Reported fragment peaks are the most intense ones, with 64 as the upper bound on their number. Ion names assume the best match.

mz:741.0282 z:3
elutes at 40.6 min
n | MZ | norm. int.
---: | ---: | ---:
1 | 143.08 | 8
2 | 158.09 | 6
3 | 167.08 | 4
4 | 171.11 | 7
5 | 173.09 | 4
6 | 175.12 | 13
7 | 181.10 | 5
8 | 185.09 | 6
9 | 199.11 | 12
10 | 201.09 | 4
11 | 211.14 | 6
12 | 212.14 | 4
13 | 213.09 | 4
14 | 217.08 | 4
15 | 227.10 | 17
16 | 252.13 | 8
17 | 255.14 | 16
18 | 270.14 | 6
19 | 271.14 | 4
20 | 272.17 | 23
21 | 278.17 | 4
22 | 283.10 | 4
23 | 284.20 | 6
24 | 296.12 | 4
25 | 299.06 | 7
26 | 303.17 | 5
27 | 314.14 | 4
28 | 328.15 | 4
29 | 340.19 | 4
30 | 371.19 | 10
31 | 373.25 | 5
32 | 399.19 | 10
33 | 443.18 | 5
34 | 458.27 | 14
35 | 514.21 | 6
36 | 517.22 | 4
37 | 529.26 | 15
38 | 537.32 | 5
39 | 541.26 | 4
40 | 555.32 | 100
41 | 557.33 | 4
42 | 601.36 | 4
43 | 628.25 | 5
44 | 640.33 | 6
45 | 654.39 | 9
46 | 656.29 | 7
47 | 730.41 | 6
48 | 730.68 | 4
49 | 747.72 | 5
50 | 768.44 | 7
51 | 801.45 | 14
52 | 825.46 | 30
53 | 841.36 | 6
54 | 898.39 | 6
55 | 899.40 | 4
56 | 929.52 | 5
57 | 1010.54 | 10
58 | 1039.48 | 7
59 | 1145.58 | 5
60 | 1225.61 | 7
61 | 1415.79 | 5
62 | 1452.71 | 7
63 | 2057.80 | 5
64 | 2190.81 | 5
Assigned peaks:
175.12  y1 +R
272.17  y2 +P
458.27  y4 +SV
555.32  y5 +P
278.17  y5(2+)
654.39  y6 +V
768.44  y7 +N
825.46  y8 +G
1010.54  y10 +GQ
1452.71  y14
143.08  b2 +AA
371.19  b4 +ID
640.33  b7 +PTA
158.09  y1-NH3
255.14  y2-NH3
537.32  y5-H2O
167.08  int. PS-H2O
171.11  int. PT-CO
173.09  int. TA
181.10  int. PT-H2O
185.09  int. PS
199.11  int. PT
201.09  int. AE
213.09  int. DP
217.08  int. TD
227.10  int. EP
252.13  int. PTA-H2O
270.14  int. PTA
271.14  int. GNV
296.12  int. DPT-H2O
314.14  int. DPT
328.15  int. PET
399.19  int. PTAE
443.18  int. PETD
628.25  int. PETDGQ
Candidates:
1. AAIDPTAEPETDGQGNVPSVPR	very strong
Modifications: none; Calculated monoisotopic mass: 2220.0659 Da; Matched intensity: 70%; Backbone bonds with an ion: 12 of 21; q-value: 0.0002; Protein: peptidylprolyl isomerase (MMYC01_204317, A0A175W8W5); Protein positions: 36-57; Neutral mass: 2220.063 Da; Peptide ends: one end was not made by the enzyme

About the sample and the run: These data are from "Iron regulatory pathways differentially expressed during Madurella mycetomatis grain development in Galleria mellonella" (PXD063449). Sample: Madurella mycetomatis. Sample conditions: strain: MM55; material: mycelia; treatment: iron limitation; time: 7 days; medium: iron-deplete yeast nitrogen base with glucose and glutamine, pH 6.5; extract: SDS lysate, FASP tryptic digest. Peptides were produced with trypsin as the protease. The instrument in this experiment was Q Exactive; ions were fragmented by HCD.